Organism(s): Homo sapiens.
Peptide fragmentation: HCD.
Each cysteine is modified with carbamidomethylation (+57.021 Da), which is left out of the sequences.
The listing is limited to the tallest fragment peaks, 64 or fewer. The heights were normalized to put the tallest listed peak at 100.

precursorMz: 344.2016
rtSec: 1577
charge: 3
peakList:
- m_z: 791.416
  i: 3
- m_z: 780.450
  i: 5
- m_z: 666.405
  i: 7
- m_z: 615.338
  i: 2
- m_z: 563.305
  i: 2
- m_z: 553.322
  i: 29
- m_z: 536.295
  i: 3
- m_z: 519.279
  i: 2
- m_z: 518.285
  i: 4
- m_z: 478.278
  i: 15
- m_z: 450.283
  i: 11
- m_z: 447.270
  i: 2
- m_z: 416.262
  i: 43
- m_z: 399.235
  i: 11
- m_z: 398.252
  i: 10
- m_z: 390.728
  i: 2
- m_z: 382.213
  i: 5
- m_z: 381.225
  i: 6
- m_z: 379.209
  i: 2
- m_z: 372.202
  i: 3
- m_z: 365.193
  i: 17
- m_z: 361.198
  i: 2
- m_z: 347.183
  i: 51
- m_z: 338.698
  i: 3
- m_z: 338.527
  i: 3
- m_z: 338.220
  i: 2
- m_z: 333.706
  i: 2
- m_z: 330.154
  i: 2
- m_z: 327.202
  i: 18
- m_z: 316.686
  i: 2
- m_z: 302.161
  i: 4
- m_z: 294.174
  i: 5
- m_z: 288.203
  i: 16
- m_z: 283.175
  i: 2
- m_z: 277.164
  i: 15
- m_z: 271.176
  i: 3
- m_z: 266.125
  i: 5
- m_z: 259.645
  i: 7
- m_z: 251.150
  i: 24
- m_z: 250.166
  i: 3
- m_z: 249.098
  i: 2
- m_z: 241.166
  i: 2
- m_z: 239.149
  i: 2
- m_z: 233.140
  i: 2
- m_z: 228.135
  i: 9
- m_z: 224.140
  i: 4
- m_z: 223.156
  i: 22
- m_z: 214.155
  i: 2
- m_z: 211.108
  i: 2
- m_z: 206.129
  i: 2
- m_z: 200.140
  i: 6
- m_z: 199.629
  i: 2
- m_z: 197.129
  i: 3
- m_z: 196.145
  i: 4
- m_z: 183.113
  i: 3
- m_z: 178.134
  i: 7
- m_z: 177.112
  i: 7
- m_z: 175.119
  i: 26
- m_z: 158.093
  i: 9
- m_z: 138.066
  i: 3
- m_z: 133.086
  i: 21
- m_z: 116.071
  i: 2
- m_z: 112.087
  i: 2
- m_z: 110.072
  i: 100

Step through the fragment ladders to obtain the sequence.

The 3+ precursor at m/z 344.2016 corresponds to a neutral mass of 1029.583 Da.

y series, read from the C-terminus, beginning at water plus a proton (19.018):
y1 175.119: +156.101 = R
y2 288.203: +113.084 = L/I
y3 416.262: +128.059 = Q
y4 553.322: +137.060 = H
y5 666.405: +113.083 = L/I
y6 780.450: +114.045 = N
Intact peptide (MH+) less the final y ion: 250.14 = a gap consistent with H + L/I

The b series is read from the N-terminus and starts from a proton (1.007):
b2 251.150: +250.143 = a gap consistent with H + L/I
b3 365.193: +114.043 = N
b4 478.278: +113.085 = L/I
b5 615.338: +137.060 = H
Delta (MH+ - H2O - last b): 397.24 = a gap, left open

Combined: <gap 250.143>NLHQLR. These steps give only the mass of each gap. L = Leu or Ile.

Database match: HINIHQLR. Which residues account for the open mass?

HI accounts for the 250.143 gap (calc. 250.143).
Its calculated mass is 1029.583 Da, and the precursor gives 1029.583.

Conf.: firm, 99%
Explained peaks:
immonium H	110.072
immonium R-NH3	112.087
y1-NH3	158.093
y1	175.119
int. IN-CO	200.140
a2	223.156
int. IN	228.135
b2-H2O	233.140
b2	251.150
int. HQ	266.125
y2-NH3	271.176
y4^2	277.164
y2	288.203
y5^2	333.706
prec-NH3^3	338.527
b3-H2O	347.183
b3	365.193
b6^2	372.202
int. IHQ	379.209
y6-NH3^2	382.213
y6^2	390.728
y3-H2O	398.252
y3-NH3	399.235
y3	416.262
y7^2	447.270
a4	450.283
b4	478.278
y4-NH3	536.295
y4	553.322
b5	615.338
y5	666.405
y6	780.450